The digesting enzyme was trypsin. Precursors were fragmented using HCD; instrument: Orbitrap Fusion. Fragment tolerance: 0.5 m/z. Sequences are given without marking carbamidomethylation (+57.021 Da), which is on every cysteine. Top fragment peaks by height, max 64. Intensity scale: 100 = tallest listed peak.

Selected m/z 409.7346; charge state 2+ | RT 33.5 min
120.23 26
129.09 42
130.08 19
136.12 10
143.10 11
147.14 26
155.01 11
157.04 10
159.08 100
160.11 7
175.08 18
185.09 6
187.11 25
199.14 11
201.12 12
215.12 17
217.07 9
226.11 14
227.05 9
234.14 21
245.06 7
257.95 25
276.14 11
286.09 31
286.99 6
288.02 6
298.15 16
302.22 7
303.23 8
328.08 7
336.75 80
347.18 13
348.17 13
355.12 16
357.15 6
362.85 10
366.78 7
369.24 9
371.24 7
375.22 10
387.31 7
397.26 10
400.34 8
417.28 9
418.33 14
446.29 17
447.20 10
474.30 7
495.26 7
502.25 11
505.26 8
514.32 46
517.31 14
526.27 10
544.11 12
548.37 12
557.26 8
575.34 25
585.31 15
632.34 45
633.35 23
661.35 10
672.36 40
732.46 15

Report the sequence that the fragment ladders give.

The neutral mass of the precursor (m/z 409.7346, 2+) is 817.455 Da.

y-ion ladder, read starting at the C-terminus, from H2O plus a proton (19.018):
y1 147.14: +128.12 = K/Q
y2 234.14: +87.00 = S
y3 347.18: +113.04 = L/I
y4 418.33: +71.15 = A
y5 517.31: +98.98 = V
y6 632.34: +115.03 = D
MH+ - last y ion: 186.12 = a gap that fits W, or A + D, or E + G, or S + V (order open)

Take a proton (1.007) as the start and read the b series from the N-terminus:
b ion 187.11: +186.10 = a gap that fits W, or A + D, or E + G, or S + V (order open)
b ion 302.22: +115.11 = D
b ion 585.31: +283.09 = a gap that fits P + W (order open)
b ion 672.36: +87.05 = S
Difference between MH+ less water and the last b ion: 128.09 = K/Q

Putting the steps together: {186.10}DVALS(K/Q). This is not a full sequence. L = Leu or Ile.

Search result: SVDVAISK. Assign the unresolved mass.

186.10: SV, 186.100 by calculation
The peptide's calculated mass is 817.455 Da.

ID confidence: very strong
Ion assignments:
129.09	y_1-H2O
147.14	y_1
159.08	a_2
187.11	b_2
217.07	y_2-NH3
234.14	y_2
302.22	b_3
347.18	y_3
400.34	y_4-H2O
418.33	y_4
517.31	y_5
585.31	b_6
632.34	y_6
633.35	y_6 M+1
672.36	b_7